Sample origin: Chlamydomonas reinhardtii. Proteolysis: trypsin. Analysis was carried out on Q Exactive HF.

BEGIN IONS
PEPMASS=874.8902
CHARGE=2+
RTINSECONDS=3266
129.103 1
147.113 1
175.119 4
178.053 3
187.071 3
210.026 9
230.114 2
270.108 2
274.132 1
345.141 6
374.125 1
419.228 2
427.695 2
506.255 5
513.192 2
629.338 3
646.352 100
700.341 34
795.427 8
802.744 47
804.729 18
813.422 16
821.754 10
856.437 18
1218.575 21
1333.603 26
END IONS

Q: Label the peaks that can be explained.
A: y7 = 700.34, y12 = 1333.60, y11 = 1218.58, y8 = 813.42, TQD internal = 345.14, y5 = 506.26, b2 = 187.07, b5-18 = 513.19, b3-18 = 270.11, y4 = 419.23, y1 = 147.11, y1-18 = 129.10

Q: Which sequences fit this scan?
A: DATQDFEEIGHSNSAK
Estimated probability: 0.99

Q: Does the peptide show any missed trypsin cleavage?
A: No missed sites.

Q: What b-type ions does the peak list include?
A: b2.

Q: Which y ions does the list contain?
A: y1, y4, y5, y7, y8, y11 and y12.

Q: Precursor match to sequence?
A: +0.5 ppm, based on a calculated m/z of 874.8897.